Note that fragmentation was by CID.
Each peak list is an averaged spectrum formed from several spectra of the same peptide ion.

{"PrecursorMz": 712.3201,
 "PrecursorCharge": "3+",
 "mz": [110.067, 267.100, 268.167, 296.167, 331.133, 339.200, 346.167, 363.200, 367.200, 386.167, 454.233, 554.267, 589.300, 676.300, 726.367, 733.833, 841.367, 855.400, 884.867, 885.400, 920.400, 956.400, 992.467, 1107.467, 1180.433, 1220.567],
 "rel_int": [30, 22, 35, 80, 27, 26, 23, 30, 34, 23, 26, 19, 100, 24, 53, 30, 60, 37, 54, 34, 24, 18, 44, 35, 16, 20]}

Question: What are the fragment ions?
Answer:
ion	m/z
y3	363.200
y5	589.300
y6	726.367
y7	855.400
y8	992.467
y9	1107.467
y10	1220.567
y11 2+	676.300
y12 2+	733.833
y14 2+	841.367
y15 2+	884.867
y16 2+	920.400
b3	296.167
b4	367.200
b5	454.233
y3-NH3	346.167
a3	268.167
a4	339.200

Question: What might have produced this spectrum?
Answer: {"Q[Gln->pyro-Glu]LAASSQDMIDHEHPESTR": "99%"}

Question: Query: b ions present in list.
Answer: b3, b4 and b5.

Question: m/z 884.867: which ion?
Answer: m/z 884.867 is due to y15 2+, that is, the last 15 residues (SSQDMIDHEHPESTR), charge 2+.